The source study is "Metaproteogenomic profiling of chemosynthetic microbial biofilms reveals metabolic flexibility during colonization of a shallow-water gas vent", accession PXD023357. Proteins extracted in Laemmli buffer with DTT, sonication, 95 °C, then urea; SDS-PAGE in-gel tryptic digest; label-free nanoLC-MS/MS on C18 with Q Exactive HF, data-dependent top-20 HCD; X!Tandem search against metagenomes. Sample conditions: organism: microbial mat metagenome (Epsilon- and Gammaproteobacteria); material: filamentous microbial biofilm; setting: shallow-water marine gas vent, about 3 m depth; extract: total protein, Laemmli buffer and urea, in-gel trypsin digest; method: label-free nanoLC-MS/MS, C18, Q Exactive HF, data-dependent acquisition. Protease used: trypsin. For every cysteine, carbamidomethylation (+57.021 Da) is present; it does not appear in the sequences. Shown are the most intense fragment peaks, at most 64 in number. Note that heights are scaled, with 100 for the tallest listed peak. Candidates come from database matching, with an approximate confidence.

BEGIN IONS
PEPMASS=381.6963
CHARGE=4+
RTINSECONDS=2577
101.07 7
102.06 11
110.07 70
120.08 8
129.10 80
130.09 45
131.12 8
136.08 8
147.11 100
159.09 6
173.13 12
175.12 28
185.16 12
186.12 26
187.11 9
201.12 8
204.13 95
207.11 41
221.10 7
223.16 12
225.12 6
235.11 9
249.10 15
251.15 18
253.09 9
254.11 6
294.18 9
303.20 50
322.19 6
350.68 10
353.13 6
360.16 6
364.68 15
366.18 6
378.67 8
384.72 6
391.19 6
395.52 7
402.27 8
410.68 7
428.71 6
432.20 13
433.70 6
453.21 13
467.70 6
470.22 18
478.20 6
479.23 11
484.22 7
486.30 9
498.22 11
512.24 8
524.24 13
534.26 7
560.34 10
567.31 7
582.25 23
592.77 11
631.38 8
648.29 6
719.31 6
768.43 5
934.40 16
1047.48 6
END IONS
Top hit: M(+15.99)SGVDHIHAGTVVGK (near certain, 99%)
PTMs: oxidation on M1
Chemical formula: C64H106N20O21S
Precursor mass error: -0.1 ppm
Share of listed intensity explained: 58%
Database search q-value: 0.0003
Neutral mass: 1522.756 Da
Order not fixed by the main ion series: M1-V4, D5-I7, G10-T11
Labelled peaks:
ion	m/z
y1	147.11
y2	204.13
y3	303.20
y4	402.27
y6	560.34
y7	631.38
y8	768.43
y8(2+)	384.72
y11(2+)	567.31
b7(2+)	378.67
y1-18	129.10
y1-17	130.09
y2-18	186.12
y2-17	187.11
internal TV-28	173.13
internal TV	201.12
internal HI-28	223.16
internal HI	251.15
internal DH	253.09
internal IHA	322.19
internal DHI	366.18
immonium H	110.07